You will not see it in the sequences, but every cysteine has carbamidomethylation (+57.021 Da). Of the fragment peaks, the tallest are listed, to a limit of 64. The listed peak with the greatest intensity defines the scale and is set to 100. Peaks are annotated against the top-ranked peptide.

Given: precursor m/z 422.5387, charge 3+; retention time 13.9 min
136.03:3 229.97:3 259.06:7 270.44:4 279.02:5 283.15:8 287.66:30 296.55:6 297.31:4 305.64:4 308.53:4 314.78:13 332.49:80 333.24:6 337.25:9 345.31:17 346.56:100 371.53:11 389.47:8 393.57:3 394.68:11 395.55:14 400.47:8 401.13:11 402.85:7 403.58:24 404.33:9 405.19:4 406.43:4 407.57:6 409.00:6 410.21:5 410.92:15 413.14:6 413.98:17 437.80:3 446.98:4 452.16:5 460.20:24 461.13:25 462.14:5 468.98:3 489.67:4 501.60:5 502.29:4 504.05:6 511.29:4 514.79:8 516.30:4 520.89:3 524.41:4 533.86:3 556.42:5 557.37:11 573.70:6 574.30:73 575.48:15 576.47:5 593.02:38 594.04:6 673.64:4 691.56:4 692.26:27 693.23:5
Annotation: 346.56 -> y6²⁺, 574.30 -> b6, 593.02 -> y5, 287.66 -> b6²⁺, 692.26 -> y6, 461.13 -> y9²⁺, 403.58 -> y8²⁺, 460.20 -> b4, 575.48 -> b6 M+1, 337.25 -> b7²⁺, 594.04 -> y5 M+1, 693.23 -> y6 M+1, 511.29 -> y10²⁺
Suggested sequence: DETNGGVVATM[Oxidation]R (confidence 75%)
Observed mass: 1264.594 Da

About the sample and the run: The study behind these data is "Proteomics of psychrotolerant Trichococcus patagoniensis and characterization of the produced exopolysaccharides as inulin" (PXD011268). Source organism: Trichococcus patagoniensis. The digesting enzyme was trypsin. Which instrument and fragmentation? LTQ Orbitrap and CID. Low-resolution MS/MS; allow 0.5 m/z on fragment masses.